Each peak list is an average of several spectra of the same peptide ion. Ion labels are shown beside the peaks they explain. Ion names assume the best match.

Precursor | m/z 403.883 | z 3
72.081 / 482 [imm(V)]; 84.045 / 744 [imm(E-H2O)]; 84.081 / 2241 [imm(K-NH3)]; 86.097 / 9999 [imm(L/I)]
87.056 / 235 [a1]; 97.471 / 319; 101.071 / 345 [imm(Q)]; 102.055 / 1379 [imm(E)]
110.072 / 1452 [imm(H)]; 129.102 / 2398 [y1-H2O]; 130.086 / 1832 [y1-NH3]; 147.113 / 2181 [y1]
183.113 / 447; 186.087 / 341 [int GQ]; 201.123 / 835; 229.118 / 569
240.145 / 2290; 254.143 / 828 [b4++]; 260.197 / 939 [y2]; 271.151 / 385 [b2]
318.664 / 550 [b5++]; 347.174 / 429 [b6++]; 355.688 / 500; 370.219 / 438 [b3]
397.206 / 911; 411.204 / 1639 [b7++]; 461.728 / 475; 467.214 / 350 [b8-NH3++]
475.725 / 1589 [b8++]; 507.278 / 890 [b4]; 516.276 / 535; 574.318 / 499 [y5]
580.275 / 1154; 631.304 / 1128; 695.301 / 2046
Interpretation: NRVHEGQELK
Reliability: very high
PTMs: none | Matched intensity: 74% | Protein: Probable hypoxanthine oxidase XdhD (xdhD, Q46814) | Organism: Escherichia coli

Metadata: Source organism: Escherichia coli. For these spectra the fragmentation method was HCD.